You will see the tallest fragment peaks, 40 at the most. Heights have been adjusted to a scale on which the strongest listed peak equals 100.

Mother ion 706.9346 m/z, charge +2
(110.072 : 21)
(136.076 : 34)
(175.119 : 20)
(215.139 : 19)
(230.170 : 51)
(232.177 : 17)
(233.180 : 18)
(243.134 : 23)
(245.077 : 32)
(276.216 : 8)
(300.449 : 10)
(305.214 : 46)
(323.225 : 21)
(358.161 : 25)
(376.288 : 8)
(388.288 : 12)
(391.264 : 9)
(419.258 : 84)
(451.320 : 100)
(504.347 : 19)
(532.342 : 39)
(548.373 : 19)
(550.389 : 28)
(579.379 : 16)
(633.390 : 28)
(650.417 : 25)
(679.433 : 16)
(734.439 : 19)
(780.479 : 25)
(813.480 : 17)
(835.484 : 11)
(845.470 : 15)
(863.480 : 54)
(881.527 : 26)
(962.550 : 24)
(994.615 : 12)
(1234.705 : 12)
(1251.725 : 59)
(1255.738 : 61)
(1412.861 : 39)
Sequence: (tmtpro)-NITTEVK(tmtpro) - near certain
PTMs: a TMTpro tag on the N-terminus and a TMTpro tag on K7; Chemical formula: C50[13C]14H111N11[15N]4O19; Mass error: +1.0 ppm; Matched intensity: 55%; Peptide ends: one end was not made by the enzyme; Order not fixed by the main ion series: none
Assigned peaks: 215.139 IT internal | 305.214 tag ion | 391.264 a1 | 419.258 b1 | 451.320 y1 | 504.347 a2 | 532.342 b2 | 550.389 y2 | 633.390 b3 | 679.433 y3 | 734.439 b4 | 780.479 y4 | 835.484 a5 | 845.470 b5-H2O | 863.480 b5 | 881.527 y5 | 962.550 b6 | 994.615 y6 | 1412.861 prec

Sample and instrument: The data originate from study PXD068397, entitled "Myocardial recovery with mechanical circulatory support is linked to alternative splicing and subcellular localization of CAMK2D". Material from Homo sapiens was analysed. Protease for the digest: trypsin. Spectra were acquired on Q Exactive HF-X. The peak lists were processed by MaxQuant, which moves fragments of known charge to their 1+ m/z.